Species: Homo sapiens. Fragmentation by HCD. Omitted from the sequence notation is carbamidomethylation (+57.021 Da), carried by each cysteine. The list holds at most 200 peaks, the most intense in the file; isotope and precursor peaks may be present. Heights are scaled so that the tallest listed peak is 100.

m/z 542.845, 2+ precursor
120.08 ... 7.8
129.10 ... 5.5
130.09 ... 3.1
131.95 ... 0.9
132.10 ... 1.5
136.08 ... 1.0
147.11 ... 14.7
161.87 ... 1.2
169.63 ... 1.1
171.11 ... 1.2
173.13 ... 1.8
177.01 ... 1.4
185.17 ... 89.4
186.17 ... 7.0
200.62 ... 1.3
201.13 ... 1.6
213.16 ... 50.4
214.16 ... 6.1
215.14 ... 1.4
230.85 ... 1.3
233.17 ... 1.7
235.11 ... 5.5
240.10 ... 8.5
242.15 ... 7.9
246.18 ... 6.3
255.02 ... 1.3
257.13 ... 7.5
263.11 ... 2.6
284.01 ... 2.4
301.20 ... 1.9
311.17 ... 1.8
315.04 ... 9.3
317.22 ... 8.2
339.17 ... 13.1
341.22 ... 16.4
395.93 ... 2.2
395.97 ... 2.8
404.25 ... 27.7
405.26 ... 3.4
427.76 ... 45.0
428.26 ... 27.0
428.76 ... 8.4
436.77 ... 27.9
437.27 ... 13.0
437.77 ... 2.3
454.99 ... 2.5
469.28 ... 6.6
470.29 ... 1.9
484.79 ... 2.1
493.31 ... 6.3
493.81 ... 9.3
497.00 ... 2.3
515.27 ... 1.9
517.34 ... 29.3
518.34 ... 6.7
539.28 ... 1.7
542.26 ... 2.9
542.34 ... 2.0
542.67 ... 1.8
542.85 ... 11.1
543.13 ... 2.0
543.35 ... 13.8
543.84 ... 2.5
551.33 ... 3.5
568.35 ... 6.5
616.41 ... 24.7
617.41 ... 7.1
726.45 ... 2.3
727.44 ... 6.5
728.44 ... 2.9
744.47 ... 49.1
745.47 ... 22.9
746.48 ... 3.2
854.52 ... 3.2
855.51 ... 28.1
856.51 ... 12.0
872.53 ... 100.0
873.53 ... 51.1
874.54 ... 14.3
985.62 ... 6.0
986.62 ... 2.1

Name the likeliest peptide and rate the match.
VIQQVLSAVK (prob. 99%)

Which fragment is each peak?
y1-H2O: 129.10
y1-NH3: 130.09
y1: 147.11
internal-AV: 171.11
internal-LS-CO: 173.13
a2: 185.17
a2 13C: 186.17
internal-LS: 201.13
b2: 213.16
b2 13C: 214.16
internal-IQ: 242.15
y2: 246.18
internal-QQ: 257.13
y3: 317.22
b3: 341.22
y4: 404.25
y4 13C: 405.26
y8-H2O^2+: 427.76
y8-H2O^2+ 13C: 428.26
y8-H2O^2+ 13C2: 428.76
y8^2+: 436.77
y8^2+ 13C: 437.27
y8^2+ 13C2: 437.77
b4: 469.28
b4 13C: 470.29
y9^2+: 493.31
y5: 517.34
y5 13C: 518.34
prec^2+: 542.85
prec^2+ 13C: 543.35
prec^2+ 13C2: 543.84
b5-NH3: 551.33
b5: 568.35
y6: 616.41
y6 13C: 617.41
y7-NH3: 727.44
y7-NH3 13C: 728.44
y7: 744.47
y7 13C: 745.47
y7 13C2: 746.48
y8-H2O: 854.52
y8-NH3: 855.51
y8-NH3 13C: 856.51
y8: 872.53
y8 13C: 873.53
y8 13C2: 874.54
y9: 985.62
y9 13C: 986.62

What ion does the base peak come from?
Ion y8 is the peak at m/z 872.53: the last 8 residues (QQVLSAVK), charge 1+.

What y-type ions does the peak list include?
y1, y2, y3, y4, y5, y6, y7, y8 and y9.